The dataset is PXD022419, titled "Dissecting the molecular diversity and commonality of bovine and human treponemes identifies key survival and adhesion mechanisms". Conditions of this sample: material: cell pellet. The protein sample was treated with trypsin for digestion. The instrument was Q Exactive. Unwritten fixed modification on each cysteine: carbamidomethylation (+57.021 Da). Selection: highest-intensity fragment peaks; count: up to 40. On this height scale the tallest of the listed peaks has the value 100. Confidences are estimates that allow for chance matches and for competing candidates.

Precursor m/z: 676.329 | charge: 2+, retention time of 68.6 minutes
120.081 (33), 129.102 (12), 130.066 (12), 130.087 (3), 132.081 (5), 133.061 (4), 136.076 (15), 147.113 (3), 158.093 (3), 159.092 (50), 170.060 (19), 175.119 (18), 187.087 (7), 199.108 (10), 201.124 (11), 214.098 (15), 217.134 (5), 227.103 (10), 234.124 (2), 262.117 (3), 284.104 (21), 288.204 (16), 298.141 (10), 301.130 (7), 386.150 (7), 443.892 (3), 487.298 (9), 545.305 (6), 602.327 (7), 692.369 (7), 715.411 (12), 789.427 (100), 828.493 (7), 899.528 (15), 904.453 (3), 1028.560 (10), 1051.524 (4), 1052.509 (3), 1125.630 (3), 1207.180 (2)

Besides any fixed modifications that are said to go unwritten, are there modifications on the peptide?
No.

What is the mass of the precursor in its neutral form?
Subtract 1.00728 from the m/z and multiply the result by 2: 1350.643 Da.

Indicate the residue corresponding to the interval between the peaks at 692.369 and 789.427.
Observed 97.058, residue mass 97.053, matched to proline (P).

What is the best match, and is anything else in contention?
WNFDPFGAEIR (prob. 99%)

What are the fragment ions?
120.081 Imm-F | 158.093 y1-NH3 | 159.092 Imm-W | 175.119 y1 | 234.124 NF-CO internal | 262.117 NF internal | 284.104 b2-NH3 | 288.204 y2 | 301.130 b2 | 545.305 y5 | 692.369 y6 | 789.427 y7 | 904.453 y8 | 1051.524 y9